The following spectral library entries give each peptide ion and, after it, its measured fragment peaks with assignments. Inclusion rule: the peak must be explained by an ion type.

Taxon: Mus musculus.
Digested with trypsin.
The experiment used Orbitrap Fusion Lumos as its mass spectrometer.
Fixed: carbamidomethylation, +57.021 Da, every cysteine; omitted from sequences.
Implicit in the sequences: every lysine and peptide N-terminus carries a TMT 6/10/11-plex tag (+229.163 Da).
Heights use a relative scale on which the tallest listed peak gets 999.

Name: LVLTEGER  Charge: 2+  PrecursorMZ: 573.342
158.093 129 y1-NH3
175.119 512 y1
230.171 999 cleaved tag
315.260 166 a1
343.255 290 b1
361.184 164 y3
442.323 196 b2
555.408 112 b3
656.456 115 b4
704.358 82 y6
803.427 93 y7
842.520 72 b6
Assignment confidence: 99%

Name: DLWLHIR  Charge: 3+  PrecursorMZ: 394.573
158.093 78 y1-NH3
159.092 672 Imm-W
175.119 422 y1
213.135 75 y3^2
223.156 246 internal-LH-CO
230.171 170 cleaved tag
251.151 224 internal-LH
271.177 81 y2-NH3
288.203 168 y2
345.198 999 b1
408.236 63 y3-NH3
425.262 221 y3
430.287 303 a2
458.282 366 b2
538.346 59 y4
616.366 61 a3
644.360 42 b3
Assignment confidence: 99%

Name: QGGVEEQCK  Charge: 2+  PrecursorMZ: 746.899
230.170 999 cleaved tag
330.235 196 a1
358.229 255 b1
376.276 279 y1
415.251 71 b2
472.272 187 b3
536.308 147 y2
543.346 107 a4
571.341 128 b4
647.342 56 y3-NH3
664.365 85 y3
700.385 160 b5
738.382 61 precursor-NH3^2
793.410 109 y4
801.428 50 a6
829.427 127 b6
904.439 61 y5-H2O
922.452 71 y5
957.488 80 b7
1135.559 194 y8
Assignment confidence: 99%

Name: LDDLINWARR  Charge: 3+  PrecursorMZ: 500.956
159.092 136 Imm-W
175.119 307 y1
230.171 296 cleaved tag
273.135 37 internal-NW-CO
294.673 35 y4^2
301.130 38 internal-NW
315.260 47 a1
343.255 80 b1
344.146 39 internal-DDL
385.232 76 y3-NH3
458.282 157 b2
464.778 164 y7^2
522.292 66 y8^2
571.311 80 y4-NH3
573.309 999 b3
658.399 41 a4
685.354 216 y5-NH3
686.394 268 b4
702.381 54 y5
798.438 64 y6-NH3
799.478 45 b5
913.521 39 b6
1141.576 35 y9-NH3
Assignment confidence: 99%

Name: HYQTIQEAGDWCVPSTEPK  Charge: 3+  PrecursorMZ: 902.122
157.097 46 internal-PS-CO
159.092 369 Imm-W
167.082 46 internal-PS-H2O
185.092 67 internal-PS
230.171 493 cleaved tag
258.109 75 internal-QE
329.680 80 b3^2
339.235 69 a1
367.230 266 b1
371.198 205 b4-H2O^2
376.276 189 y1
380.204 151 b4^2
473.329 999 y2
500.775 65 b6^2
530.293 169 b2
565.297 74 b7^2
584.361 67 y3-H2O
602.372 69 y3
630.357 52 a3
658.352 270 b3
703.420 94 y4
731.404 56 a4
741.389 130 b4-H2O
759.399 284 b4
790.452 105 y5
844.489 84 a5
854.472 66 b5-H2O
872.483 233 b5
887.504 371 y6
1000.542 142 b6
1129.583 78 b7
1372.668 90 b10
1373.672 97 b10 M+1
Assignment confidence: 99%